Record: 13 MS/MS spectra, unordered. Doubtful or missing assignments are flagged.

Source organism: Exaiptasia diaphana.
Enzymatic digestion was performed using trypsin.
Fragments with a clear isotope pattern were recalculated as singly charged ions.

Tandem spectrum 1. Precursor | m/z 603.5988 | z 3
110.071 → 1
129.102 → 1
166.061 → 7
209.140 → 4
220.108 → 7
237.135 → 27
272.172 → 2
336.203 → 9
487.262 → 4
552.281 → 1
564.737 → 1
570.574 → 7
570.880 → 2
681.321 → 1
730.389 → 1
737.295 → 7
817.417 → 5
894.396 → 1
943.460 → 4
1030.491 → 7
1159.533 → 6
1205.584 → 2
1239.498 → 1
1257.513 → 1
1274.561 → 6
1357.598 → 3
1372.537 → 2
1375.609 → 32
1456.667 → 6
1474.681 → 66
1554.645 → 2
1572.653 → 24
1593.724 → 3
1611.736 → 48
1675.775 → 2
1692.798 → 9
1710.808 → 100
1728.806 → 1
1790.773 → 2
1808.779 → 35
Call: VHVTDESGS(+79.97)SKDTNPR - 0.70; or VHVTDES(+79.97)GSSKDTNPR - 0.25
These differ only in where the modification sits.
Neutral mass: 1807.775 Da
Fragment assignments (first sequence): {"y(14)-98": 1474.681, "y(15)-98": 1611.736, "precursor": 1808.779, "y(13)-98": 1375.609, "b(2)": 237.135, "y(14)": 1572.653, "b(3)": 336.203, "y(15)^3+": 570.574, "y(10)-98": 1030.491, "y(13)^2+": 737.295, "y(12)-98": 1274.561, "y(11)-98": 1159.533, "y(7)": 817.417, "a(2)": 209.140, "y(4)": 487.262, "y(9)-98": 943.460, "y(2)": 272.172, "y(14)-18": 1554.645, "y(12)": 1372.537, "b(9)-98": 894.396, "b(5)": 552.281, "b(6)": 681.321, "y(11)": 1257.513, "y(6)": 730.389, "immonium H": 110.071, "y(10)^2+": 564.737, "y(11)-18": 1239.498}

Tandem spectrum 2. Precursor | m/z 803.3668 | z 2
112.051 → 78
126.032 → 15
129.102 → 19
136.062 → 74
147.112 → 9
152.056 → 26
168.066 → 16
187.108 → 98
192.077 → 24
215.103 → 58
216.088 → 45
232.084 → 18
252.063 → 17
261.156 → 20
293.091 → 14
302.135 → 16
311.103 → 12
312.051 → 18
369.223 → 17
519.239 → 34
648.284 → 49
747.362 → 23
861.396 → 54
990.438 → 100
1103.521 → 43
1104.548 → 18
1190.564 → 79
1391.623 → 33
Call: DVSNSLENVEEENK - 0.99
Share of listed intensity explained: 60% | Neutral mass: 1604.719 Da
Fragment assignments: {"y(8)": 990.438, "a(2)": 187.108, "y(10)": 1190.564, "b(2)": 215.103, "y(7)": 861.396, "y(5)": 648.284, "y(9)": 1103.521, "y(4)": 519.239, "y(12)": 1391.623, "y(2)": 261.156, "y(1)-18": 129.102, "b(3)": 302.135, "y(1)": 147.112}

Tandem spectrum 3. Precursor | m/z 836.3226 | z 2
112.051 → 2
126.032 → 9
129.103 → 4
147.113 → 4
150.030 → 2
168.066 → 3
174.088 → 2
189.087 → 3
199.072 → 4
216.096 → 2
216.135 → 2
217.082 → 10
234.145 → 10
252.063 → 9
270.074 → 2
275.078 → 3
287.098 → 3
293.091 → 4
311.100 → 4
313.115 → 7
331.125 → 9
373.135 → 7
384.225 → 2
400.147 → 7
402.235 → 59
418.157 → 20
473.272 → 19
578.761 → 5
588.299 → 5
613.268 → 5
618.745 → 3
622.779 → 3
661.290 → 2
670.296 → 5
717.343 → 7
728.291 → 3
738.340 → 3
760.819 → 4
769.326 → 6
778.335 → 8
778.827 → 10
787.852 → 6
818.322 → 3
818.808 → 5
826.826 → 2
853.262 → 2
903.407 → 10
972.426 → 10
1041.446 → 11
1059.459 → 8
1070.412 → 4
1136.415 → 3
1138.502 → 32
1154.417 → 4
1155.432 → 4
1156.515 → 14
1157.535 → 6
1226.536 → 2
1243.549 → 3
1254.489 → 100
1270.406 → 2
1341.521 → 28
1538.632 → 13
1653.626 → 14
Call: DTNSPSS(+79.97)GEEDAPASK - 0.95
Share of listed intensity explained: 65% | Neutral mass: 1670.631 Da
Fragment assignments: {"y(12)": 1254.489, "y(4)": 402.235, "y(13)": 1341.521, "b(4)": 418.157, "y(5)": 473.272, "y(12)-98": 1156.515, "y(9)": 903.407, "b(2)": 217.082, "y(2)": 234.145, "y(10)-98": 972.426, "b(3)": 331.125, "y(11)-98": 1059.459, "b(4)-18": 400.147, "y(7)": 717.343, "b(3)-18": 313.115, "y(12)-98^2+": 578.761, "y(6)": 588.299, "y(10)": 1070.412, "y(1)": 147.113, "y(1)-18": 129.103, "b(2)-18": 199.072, "a(2)": 189.087, "y(14)^2+": 728.291, "y(12)-18^2+": 618.745, "y(13)-98": 1243.549, "y(4)-18": 384.225, "b(12)": 1270.406, "internal TN": 216.096, "y(2)-18": 216.135}

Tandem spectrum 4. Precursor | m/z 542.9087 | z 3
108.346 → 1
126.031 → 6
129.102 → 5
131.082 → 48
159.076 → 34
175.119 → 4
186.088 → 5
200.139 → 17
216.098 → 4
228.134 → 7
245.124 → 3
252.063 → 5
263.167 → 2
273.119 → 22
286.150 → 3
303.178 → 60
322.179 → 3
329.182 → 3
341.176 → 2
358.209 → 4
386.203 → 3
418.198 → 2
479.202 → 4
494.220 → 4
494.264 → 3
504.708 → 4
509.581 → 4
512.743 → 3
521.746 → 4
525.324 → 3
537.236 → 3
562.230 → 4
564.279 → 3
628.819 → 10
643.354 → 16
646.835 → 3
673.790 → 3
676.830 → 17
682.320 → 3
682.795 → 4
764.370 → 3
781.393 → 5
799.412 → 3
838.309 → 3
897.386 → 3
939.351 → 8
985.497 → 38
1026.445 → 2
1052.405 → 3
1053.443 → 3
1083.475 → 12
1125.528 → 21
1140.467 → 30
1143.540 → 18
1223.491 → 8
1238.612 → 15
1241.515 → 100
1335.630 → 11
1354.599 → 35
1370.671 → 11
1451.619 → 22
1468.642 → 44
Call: SANLTNESS(+79.97)PKDQR - 0.75; or SANLTNES(+79.97)SPKDQR - 0.25
These differ only in where the modification sits.
Neutral mass: 1625.704 Da
Fragment assignments (first sequence): {"y(10)": 1241.515, "y(2)": 303.178, "a(2)": 131.082, "y(12)": 1468.642, "y(11)": 1354.599, "b(2)": 159.076, "y(9)": 1140.467, "y(12)-17": 1451.619, "b(3)": 273.119, "y(10)-98": 1143.540, "internal NL-28": 200.139, "y(5)": 643.354, "y(12)-98": 1370.671, "y(11)-98^2+": 628.819, "internal NL": 228.134, "internal AN": 186.088, "y(9)-17^2+": 562.230, "a(4)": 358.209, "y(1)": 175.119, "internal TN": 216.098, "y(9)-98^2+": 521.746, "y(8)-18^2+": 504.708, "y(7)": 897.386, "b(4)": 386.203, "y(5)^2+": 322.179, "precursor-17^3+": 537.236, "y(7)-98": 799.412, "a(3)": 245.124, "y(2)-17": 286.150, "internal NLT": 329.182}

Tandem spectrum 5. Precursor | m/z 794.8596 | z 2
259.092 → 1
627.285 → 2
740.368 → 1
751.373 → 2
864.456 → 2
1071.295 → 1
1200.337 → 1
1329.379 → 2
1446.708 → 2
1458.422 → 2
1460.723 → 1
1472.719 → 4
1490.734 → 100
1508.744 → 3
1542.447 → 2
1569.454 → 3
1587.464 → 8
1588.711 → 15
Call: TGS(+79.97)RQDIPQYSTR - 0.40; or T(+79.97)GSRQDIPQYSTR - 0.15; or something else - 0.45
These differ only in where the modification sits.
Neutral mass: 1587.705 Da
Fragment assignments (first sequence): {"precursor": 1588.711, "y(7)": 864.456, "y(6)": 751.373, "b(6)-98": 627.285, "b(7)-98": 740.368}

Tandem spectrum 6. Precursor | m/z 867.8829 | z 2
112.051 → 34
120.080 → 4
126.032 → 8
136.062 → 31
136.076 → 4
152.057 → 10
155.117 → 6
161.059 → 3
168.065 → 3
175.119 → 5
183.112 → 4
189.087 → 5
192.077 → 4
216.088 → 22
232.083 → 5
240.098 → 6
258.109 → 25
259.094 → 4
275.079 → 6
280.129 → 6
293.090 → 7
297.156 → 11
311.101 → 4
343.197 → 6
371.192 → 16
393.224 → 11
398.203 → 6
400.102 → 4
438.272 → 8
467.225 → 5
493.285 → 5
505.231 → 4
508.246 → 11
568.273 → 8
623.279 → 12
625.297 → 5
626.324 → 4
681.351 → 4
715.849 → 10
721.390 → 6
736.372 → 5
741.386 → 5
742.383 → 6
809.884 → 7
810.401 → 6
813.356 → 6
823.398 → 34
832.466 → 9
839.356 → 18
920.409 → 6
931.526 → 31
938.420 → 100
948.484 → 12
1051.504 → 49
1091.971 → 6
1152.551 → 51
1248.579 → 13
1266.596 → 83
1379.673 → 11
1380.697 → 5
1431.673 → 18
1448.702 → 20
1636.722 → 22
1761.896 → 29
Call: TSS(+79.97)INTIDSLDDFAR - 0.98
Share of listed intensity explained: 51% | Neutral mass: 1733.751 Da
Fragment assignments: {"y(8)": 938.420, "y(11)": 1266.596, "y(10)": 1152.551, "y(9)": 1051.504, "y(7)": 823.398, "b(3)-98": 258.109, "y(13)-98": 1448.702, "b(4)-98": 371.192, "y(11)-18": 1248.579, "y(5)": 623.279, "y(12)": 1379.673, "y(4)": 508.246, "y(3)": 393.224, "y(8)-18": 920.409, "y(1)": 175.119, "b(2)": 189.087, "immonium F": 120.080}

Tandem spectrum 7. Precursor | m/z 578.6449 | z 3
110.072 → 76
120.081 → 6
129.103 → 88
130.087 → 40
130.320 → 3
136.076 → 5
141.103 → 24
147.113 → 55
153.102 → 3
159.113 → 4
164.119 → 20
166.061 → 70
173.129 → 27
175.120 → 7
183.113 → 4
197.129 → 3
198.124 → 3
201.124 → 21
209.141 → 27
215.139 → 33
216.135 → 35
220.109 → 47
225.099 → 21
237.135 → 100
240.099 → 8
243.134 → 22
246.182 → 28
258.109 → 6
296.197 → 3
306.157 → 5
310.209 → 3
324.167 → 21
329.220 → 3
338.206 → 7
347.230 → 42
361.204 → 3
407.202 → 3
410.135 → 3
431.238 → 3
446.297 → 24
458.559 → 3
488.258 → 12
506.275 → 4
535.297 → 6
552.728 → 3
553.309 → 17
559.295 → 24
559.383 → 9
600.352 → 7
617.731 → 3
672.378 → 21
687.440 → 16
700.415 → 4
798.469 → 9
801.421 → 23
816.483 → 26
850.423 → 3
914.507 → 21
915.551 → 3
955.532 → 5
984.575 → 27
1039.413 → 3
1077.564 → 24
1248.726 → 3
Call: VHSLSKS(+79.97)VEQLVTVK - 0.75; or VHSLS(+79.97)KSVEQLVTVK - 0.25
These differ only in where the modification sits.
Neutral mass: 1732.913 Da
Fragment assignments (first sequence): {"b(2)": 237.135, "y(1)-18": 129.103, "immonium H": 110.072, "y(1)": 147.113, "y(3)": 347.230, "y(1)-17": 130.087, "internal SK": 216.135, "y(4)-17^2+": 215.139, "y(2)": 246.182, "y(9)-98": 984.575, "internal SL-28": 173.129, "a(2)": 209.141, "y(7)": 816.483, "b(10)-98": 1077.564, "y(4)": 446.297, "internal SL": 201.124, "b(3)": 324.167, "internal HS": 225.099, "y(6)": 687.440, "y(5)": 559.383, "y(7)-18": 798.469, "internal EQ-18": 240.099, "y(11)-98^2+": 600.352, "internal EQ": 258.109, "b(3)-18": 306.157, "b(5)-18": 506.275, "y(13)-98^2+": 700.415, "internal SL-18": 183.113, "b(7)-98^2+": 361.204, "y(8)": 915.551, "internal SK-18": 198.124, "y(3)-18": 329.220}

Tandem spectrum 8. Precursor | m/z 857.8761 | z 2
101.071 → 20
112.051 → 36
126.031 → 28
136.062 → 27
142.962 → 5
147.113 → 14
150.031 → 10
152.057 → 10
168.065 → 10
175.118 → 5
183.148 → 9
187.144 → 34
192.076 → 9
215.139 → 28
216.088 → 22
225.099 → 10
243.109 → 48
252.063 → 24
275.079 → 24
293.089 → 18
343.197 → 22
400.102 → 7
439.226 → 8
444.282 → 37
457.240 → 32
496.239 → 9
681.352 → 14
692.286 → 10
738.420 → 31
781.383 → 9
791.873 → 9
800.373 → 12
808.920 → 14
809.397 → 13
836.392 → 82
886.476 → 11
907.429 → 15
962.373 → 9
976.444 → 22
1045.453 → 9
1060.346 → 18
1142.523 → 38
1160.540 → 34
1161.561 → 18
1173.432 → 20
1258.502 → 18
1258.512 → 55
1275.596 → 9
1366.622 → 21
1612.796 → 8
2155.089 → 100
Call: TLQNPSS(+79.97)APQS(+79.97)PSLK - 0.90; or TLQNPS(+79.97)SAPQS(+79.97)PSLK - 0.05
These differ only in where the modification sits.
Share of listed intensity explained: 40% | Neutral mass: 1713.738 Da
Fragment assignments (first sequence): {"y(7)": 836.392, "y(11)": 1258.512, "y(4)": 444.282, "a(2)": 187.144, "y(11)-98": 1160.540, "b(4)": 457.240, "y(7)-98": 738.420, "b(2)": 215.139, "b(3)": 343.197, "y(9)-98": 976.444, "immonium Q": 101.071, "y(8)": 907.429, "y(1)": 147.113, "b(8)-98": 781.383, "b(4)-18": 439.226}

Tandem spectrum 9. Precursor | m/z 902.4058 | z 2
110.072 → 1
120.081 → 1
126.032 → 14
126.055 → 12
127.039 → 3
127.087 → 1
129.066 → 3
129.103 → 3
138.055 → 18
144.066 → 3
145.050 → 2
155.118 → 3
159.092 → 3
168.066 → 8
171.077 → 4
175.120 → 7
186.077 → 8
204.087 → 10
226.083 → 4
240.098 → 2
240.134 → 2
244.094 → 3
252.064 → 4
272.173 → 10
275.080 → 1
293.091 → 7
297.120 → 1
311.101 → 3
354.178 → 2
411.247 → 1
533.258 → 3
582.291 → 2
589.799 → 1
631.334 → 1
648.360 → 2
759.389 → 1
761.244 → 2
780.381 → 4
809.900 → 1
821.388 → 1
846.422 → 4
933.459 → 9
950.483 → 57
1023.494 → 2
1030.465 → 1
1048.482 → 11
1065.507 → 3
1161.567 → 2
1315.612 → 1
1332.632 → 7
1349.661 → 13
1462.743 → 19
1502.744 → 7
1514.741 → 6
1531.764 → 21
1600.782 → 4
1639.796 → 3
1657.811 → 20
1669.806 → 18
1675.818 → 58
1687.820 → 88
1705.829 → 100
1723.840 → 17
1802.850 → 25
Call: SSS(+79.97)IGNIDSSQGYRPR - 0.70; or SS(+79.97)SIGNIDSSQGYRPR - 0.20; or S(+79.97)SSIGNIDSSQGYRPR - 0.05
These differ only in where the modification sits.
Neutral mass: 1802.797 Da
Fragment assignments (first sequence): {"y(8)": 950.483, "y(14)-98": 1531.764, "y(13)": 1462.743, "y(12)": 1349.661, "y(9)-17": 1048.482, "y(2)": 272.173, "y(8)-17": 933.459, "y(1)": 175.120, "y(12)-17": 1332.632, "y(7)-17": 846.422, "y(9)^2+": 533.258, "y(9)": 1065.507, "b(3)-98": 244.094, "y(10)-17": 1161.567, "y(5)": 648.360, "y(5)-17": 631.334, "y(3)-17": 411.247, "y(10)^2+": 589.799, "y(15)-98^2+": 809.900, "y(6)-17": 759.389}

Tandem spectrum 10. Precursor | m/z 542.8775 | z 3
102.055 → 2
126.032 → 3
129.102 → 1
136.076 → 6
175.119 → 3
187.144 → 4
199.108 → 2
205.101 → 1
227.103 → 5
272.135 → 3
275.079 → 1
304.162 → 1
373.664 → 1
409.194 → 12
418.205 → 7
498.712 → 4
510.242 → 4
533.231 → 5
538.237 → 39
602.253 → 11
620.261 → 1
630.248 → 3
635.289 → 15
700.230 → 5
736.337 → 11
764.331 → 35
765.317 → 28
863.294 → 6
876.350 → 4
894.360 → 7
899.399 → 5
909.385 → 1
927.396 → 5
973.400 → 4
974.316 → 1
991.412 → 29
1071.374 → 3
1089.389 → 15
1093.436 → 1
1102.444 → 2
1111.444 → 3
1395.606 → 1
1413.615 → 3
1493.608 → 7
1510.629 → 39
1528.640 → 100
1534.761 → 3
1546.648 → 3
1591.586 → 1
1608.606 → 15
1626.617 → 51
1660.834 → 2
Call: DRHEPEYS(+79.97)DNER - 0.99
Share of listed intensity explained: 63% | Neutral mass: 1625.611 Da
Fragment assignments: {"precursor": 1626.617, "b(4)": 538.237, "b(6)": 764.331, "y(8)-98": 991.412, "y(6)-98": 765.317, "b(5)": 635.289, "y(8)": 1089.389, "b(3)": 409.194, "y(5)-98": 602.253, "a(6)": 736.337, "y(3)": 418.205, "y(7)-98": 894.360, "immonium Y": 136.076, "y(6)": 863.294, "y(5)": 700.230, "internal EP": 227.103, "b(7)": 927.396, "y(4)": 533.231, "a(7)": 899.399, "a(4)": 510.242, "b(8)-98^2+": 498.712, "b(9)-98": 1111.444, "b(2)": 272.135, "y(1)": 175.119, "y(11)-98": 1413.615, "y(8)-18": 1071.374, "immonium E": 102.055, "internal EP-28": 199.108, "b(3)^2+": 205.101, "y(2)": 304.162, "b(7)-18": 909.385, "b(6)-18^2+": 373.664, "y(7)-18": 974.316}

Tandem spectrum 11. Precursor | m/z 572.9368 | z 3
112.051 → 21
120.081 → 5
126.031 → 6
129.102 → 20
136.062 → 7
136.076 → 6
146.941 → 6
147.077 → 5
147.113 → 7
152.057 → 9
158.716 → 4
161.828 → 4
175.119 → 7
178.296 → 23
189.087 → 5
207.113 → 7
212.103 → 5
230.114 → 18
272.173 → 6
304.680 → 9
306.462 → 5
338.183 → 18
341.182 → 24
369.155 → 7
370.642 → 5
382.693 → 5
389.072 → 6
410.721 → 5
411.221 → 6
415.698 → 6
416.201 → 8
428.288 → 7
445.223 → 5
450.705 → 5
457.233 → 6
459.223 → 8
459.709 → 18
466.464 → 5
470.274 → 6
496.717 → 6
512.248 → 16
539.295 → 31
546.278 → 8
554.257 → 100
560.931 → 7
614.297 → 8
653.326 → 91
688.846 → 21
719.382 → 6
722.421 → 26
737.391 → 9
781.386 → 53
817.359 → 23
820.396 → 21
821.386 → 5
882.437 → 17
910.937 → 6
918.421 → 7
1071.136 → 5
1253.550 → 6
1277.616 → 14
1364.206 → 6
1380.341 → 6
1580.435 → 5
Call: VRVDS(+79.97)PTTQVSEYR - 0.99
Share of listed intensity explained: 49% | Neutral mass: 1715.789 Da
Fragment assignments: {"y(4)": 554.257, "y(5)": 653.326, "y(6)": 781.386, "b(5)-98": 539.295, "b(7)-18": 817.359, "b(8)-18^2+": 459.709, "internal TQ": 230.114, "y(2)": 338.183, "y(7)": 882.437, "b(7)-98": 737.391, "y(1)": 175.119, "b(4)": 470.274, "immonium Y": 136.076, "internal TQ-18": 212.103, "b(2)-17^2+": 120.081}

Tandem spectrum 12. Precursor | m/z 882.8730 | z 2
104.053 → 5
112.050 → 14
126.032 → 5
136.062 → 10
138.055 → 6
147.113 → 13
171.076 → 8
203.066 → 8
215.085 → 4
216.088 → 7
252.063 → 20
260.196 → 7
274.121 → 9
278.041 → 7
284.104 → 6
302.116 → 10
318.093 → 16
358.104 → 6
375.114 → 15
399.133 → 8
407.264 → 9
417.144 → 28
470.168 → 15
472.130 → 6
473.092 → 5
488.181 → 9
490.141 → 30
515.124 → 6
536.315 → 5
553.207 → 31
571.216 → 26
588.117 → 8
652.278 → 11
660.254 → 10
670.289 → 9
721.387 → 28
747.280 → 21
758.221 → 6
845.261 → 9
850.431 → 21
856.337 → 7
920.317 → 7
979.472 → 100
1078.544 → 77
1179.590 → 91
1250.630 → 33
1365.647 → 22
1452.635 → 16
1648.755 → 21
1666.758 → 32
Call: S(+79.97)TMDATVEEGQEFIK - 0.60; or ST(+79.97)MDATVEEGQEFIK - 0.35
These differ only in where the modification sits.
Neutral mass: 1763.731 Da
Fragment assignments (first sequence): {"y(8)": 979.472, "y(10)": 1179.590, "y(9)": 1078.544, "y(11)": 1250.630, "y(6)": 721.387, "b(4)-98": 417.144, "y(12)": 1365.647, "y(7)": 850.431, "y(1)": 147.113, "b(3)-98": 302.116, "y(3)": 407.264, "b(5)-98": 488.181, "b(2)-98": 171.076, "y(2)": 260.196, "b(4)": 515.124, "y(4)": 536.315, "immonium M": 104.053}

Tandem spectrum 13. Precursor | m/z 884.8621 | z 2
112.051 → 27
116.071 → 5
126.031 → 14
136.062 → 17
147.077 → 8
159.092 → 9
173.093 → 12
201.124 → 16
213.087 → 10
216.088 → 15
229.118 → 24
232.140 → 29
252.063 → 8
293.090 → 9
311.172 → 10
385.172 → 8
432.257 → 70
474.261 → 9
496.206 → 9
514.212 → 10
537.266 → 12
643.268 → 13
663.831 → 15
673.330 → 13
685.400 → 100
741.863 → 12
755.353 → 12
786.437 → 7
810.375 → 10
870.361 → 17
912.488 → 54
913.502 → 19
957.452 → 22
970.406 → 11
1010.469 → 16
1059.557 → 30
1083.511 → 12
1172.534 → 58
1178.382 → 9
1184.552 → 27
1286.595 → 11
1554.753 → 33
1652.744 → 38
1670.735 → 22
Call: VESS(+79.97)EFGS(+79.97)TPGVTVGR - 0.50; or VES(+79.97)SEFGS(+79.97)TPGVTVGR - 0.25; or VESS(+79.97)EFGST(+79.97)PGVTVGR - 0.15; or VES(+79.97)SEFGST(+79.97)PGVTVGR - 0.10
These differ only in where the modification sits.
Neutral mass: 1767.710 Da
Fragment assignments (first sequence): {"y(7)": 685.400, "y(4)": 432.257, "y(10)-98": 912.488, "y(11)-98": 1059.557, "y(2)": 232.140, "b(2)": 229.118, "a(2)": 201.124, "y(10)": 1010.469, "b(5)-98": 514.212, "b(4)-98": 385.172}